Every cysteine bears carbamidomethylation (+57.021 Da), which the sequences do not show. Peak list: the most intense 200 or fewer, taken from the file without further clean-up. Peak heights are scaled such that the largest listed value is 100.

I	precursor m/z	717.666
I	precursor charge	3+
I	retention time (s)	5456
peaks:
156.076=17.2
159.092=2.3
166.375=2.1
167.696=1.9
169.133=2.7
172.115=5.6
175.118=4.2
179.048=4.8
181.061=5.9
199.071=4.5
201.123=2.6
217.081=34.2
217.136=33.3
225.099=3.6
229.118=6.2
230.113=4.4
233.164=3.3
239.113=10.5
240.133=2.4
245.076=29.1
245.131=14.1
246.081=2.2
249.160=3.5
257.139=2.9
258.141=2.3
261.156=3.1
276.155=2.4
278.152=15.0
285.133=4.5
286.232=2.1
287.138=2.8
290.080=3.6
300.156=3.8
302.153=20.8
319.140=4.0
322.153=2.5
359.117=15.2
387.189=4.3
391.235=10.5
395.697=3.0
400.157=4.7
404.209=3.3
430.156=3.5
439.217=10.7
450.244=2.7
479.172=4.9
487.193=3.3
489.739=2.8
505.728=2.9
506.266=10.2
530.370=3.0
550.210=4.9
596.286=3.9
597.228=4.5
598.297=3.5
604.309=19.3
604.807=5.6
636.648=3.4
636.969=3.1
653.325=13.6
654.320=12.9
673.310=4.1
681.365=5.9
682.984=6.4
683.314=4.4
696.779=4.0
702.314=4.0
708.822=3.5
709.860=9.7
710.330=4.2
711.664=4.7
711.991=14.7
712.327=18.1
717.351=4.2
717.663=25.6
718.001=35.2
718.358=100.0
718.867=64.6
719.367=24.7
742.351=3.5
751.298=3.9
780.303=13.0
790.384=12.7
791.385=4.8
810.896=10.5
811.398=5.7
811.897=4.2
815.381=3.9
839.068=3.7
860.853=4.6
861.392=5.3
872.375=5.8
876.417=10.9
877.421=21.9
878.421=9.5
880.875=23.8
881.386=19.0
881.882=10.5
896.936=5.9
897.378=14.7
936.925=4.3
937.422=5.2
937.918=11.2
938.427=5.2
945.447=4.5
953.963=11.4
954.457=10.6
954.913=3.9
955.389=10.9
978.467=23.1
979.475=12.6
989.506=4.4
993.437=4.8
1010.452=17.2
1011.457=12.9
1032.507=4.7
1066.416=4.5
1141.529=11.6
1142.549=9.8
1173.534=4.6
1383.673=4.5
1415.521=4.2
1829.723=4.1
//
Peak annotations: int. DL-CO = 201.123; a2 = 217.081; int. LM-CO = 217.136; int. SH = 225.099; int. DL = 229.118; int. TQ = 230.113; int. TH = 239.113; b2 = 245.076; int. LM = 245.131; b2 13C = 246.081; int. HF-CO = 257.139; y2 = 278.152; int. HF = 285.133; b3 = 359.117; y6-NH3(2+) = 387.189; y3 = 391.235; y6(2+) = 395.697; int. HFD = 400.157; b4 = 430.156; y7(2+) = 439.217; int. SHFD = 487.193; y8(2+) = 489.739; b9(2+) = 505.728; y4 = 506.266; y5 = 653.325; prec-H2O(3+) = 711.664; prec-NH3(3+) = 711.991; prec-NH3(3+) 13C = 712.327; prec(3+) = 717.663; prec(3+) 13C = 718.001; y12(2+) = 742.351; b7-H2O = 751.298; y6 = 790.384; y6 13C = 791.385; y13(2+) = 810.896; y13(2+) 13C = 811.398; y13(2+) 13C2 = 811.897; b15-NH3(2+) = 872.375; y7 = 877.421; y7 13C = 878.421; b15(2+) = 880.875; y15(2+) = 896.936; b8 = 897.378; y16-NH3(2+) = 945.447; y16(2+) = 953.963; y16(2+) 13C = 954.457; y8 = 978.467; y8 13C = 979.475; b9-NH3 = 993.437; b9 = 1010.452; b9 13C = 1011.457; y9 = 1141.529; b10 = 1173.534
Best hit: DENATHTQLYTSHFDLMK
Conf.: 0.99
Other contenders: n/a
Modified residues: none
Theoretical neutral mass: 2149.9739 Da
Intensity explained: 51%
Protein match: E1A-binding protein p400 (EP400, Q96L91)
Organism: Homo sapiens
Precursor neutral mass: 2149.976 Da
Residues the ladder does not order: D1-E2, T7-Q8, M17-K18

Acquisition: The specimen is from Homo sapiens. Conditions of this sample: strain: K562; treatment: none (nuclear proteome); extract: nuclear extract, FASP digest; method: label-free, SAX fractionation; fraction: SAX pH 5. The data were collected using HCD fragmentation.